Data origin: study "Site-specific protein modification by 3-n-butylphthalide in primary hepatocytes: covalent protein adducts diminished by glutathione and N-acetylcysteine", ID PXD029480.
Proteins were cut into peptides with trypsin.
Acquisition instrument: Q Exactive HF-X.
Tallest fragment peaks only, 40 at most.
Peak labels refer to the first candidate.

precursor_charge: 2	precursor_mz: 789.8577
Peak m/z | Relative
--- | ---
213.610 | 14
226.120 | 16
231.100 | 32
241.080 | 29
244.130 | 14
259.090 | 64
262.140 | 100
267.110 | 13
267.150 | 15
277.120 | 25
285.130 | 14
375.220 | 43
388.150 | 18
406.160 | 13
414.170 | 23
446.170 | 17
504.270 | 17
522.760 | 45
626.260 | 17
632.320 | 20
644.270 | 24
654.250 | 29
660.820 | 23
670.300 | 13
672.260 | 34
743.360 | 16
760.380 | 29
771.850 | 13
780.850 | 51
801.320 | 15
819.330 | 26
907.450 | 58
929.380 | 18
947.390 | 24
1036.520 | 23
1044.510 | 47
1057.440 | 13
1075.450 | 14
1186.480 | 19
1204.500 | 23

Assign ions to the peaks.
ion	m/z
y2	262.140
y3	375.220
y4	504.270
y5	632.320
y6	760.380
y7	907.450
y8	1044.510
y8(2+)	522.760
y10(2+)	660.820
b2	259.090
b3	406.160
b5	672.260
b6	819.330
b7	947.390
b8	1075.450
b9	1204.500
y2-H2O	244.130
y6-NH3	743.360
b2-H2O	241.080
b3-H2O	388.150
b5-H2O	654.250
b6-H2O	801.320
b7-H2O	929.380
b8-H2O	1057.440
b9-H2O	1186.480
a2	231.100
a5	644.270
p-H2O(2+)	780.850
internal EH	267.110
internal EF	277.120

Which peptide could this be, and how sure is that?
EEFEHFQQELDK
Assignment confidence: almost certain

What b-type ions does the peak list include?
b2, b3, b5, b6, b7, b8 and b9.

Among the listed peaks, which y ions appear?
y2, y3, y4, y5, y6, y7, y8 and y10.

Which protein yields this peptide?
Protein ERGIC-53 (Lman1, Q62902), residues 299 to 310.

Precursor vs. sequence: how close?
Expected m/z 789.8572; deviation +0.7 ppm.